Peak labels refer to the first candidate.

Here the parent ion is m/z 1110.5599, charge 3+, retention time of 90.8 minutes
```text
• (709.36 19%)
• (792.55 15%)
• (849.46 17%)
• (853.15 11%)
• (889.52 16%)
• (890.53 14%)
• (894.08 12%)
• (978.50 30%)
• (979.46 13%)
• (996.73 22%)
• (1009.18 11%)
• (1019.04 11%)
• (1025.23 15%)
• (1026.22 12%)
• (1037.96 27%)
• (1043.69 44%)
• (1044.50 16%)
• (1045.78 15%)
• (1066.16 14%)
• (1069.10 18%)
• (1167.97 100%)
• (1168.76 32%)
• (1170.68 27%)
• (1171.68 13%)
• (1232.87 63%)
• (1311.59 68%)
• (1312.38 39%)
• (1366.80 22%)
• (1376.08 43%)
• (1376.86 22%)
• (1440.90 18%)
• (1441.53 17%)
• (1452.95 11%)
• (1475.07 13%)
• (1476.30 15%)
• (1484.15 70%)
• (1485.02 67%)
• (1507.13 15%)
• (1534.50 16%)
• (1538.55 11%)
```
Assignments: {"y8+": 792.55, "y9+ +P": 889.52, "y12+ +PAL": 1170.68, "y15+ +GPK": 1452.95, "y20++": 1019.04, "y23++ +PEA": 1167.97, "y26++ +GTE": 1311.59, "y27++ +E": 1376.08, "y29++ +SE": 1484.15, "b6+": 709.36, "y21-H2O++": 1045.78, "y27-H2O++": 1366.80, "b8-H2O+": 849.46, "b9-H2O+": 978.50, "b9-H2O+ 13C": 979.46, "y12+ 13C": 1171.68}
Peptide: (fo)-VHVSEEGTEPEAMLQVLGPKPALPAGTEDTAK [very low, 35%]; alternatively another sequence or form [moderate, 65%]
Neutral mass: 3328.658 Da

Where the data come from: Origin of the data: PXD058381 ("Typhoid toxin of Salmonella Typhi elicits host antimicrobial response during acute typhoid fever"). Sampled organism(s): Homo sapiens. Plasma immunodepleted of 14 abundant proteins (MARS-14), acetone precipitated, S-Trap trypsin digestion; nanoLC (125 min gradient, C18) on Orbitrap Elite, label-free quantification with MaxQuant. The sample was digested using trypsin. Fragmentation by CID; spectra measured on LTQ Orbitrap Elite. Fragments were measured at unit resolution, so match them within 0.5 m/z.